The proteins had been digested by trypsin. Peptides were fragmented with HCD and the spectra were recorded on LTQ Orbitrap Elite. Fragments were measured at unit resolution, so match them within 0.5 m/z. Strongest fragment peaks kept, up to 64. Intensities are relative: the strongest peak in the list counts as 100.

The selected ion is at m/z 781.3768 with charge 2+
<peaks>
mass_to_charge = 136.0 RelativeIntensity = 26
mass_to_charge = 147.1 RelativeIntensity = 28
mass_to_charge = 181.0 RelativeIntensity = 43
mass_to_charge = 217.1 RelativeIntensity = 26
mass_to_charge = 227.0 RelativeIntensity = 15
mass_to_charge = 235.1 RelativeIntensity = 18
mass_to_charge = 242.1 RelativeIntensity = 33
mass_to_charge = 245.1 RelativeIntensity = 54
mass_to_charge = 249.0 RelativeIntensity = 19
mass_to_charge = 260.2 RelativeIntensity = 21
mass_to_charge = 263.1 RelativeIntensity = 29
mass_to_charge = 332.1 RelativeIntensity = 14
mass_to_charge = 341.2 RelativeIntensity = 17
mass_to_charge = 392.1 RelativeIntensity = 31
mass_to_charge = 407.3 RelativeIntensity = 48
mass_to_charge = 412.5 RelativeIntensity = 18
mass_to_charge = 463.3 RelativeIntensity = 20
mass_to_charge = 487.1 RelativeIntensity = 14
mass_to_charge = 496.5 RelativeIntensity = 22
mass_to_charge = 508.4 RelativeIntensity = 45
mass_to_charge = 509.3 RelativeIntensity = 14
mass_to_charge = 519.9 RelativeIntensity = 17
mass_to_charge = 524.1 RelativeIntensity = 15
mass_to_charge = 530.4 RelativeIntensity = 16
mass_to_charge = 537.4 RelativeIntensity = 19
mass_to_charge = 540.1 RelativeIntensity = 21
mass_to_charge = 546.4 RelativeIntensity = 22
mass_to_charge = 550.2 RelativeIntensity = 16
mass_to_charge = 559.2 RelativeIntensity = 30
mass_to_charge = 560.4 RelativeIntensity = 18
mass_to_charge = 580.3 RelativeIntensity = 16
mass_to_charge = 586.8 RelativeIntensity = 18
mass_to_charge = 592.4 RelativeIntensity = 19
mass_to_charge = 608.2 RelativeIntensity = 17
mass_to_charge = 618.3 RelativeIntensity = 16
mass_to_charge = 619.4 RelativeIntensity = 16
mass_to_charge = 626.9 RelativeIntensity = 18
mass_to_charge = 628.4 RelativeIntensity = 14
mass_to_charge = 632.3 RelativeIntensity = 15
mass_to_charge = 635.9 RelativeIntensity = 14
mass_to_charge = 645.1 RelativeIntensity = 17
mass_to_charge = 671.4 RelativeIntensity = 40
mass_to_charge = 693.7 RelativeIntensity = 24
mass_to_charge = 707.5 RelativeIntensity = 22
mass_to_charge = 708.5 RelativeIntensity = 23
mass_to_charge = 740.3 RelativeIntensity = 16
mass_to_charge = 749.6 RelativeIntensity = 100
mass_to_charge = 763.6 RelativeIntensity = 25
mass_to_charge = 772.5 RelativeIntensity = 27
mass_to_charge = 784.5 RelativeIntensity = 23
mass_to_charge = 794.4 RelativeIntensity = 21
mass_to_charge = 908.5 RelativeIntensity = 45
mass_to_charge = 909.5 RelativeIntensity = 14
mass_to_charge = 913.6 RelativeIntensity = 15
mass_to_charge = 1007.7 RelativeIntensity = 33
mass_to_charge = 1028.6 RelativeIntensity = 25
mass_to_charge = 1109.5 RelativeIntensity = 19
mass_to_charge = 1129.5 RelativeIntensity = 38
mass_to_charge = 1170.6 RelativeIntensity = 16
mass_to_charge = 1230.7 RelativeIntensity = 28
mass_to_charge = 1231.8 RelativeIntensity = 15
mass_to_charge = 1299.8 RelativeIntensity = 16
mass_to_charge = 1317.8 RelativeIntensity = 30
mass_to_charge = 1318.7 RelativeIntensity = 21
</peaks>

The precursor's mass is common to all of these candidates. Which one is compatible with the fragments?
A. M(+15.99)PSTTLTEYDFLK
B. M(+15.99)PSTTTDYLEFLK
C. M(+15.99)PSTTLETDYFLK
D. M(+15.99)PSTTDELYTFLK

Choice D (M(+15.99)PSTTDELYTFLK). Ion matches (b and y): 10 for A, 11 for B, 10 for C and 14 for D.

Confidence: almost certain, 99%
What each peak is: 136.0 immonium Y, 147.1 y_1, 217.1 a_2, 227.0 b_2-H2O, 242.1 y_2-H2O, 245.1 b_2, 260.2 y_2, 332.1 b_3, 407.3 y_3, 508.4 y_4, 509.3 y_4 iso1, 671.4 y_5, 772.5 parent-H2O^2+, 784.5 y_6, 913.6 y_7, 1028.6 y_8, 1129.5 y_9, 1230.7 y_10, 1231.8 y_10 iso1, 1317.8 y_11, 1318.7 y_11 iso1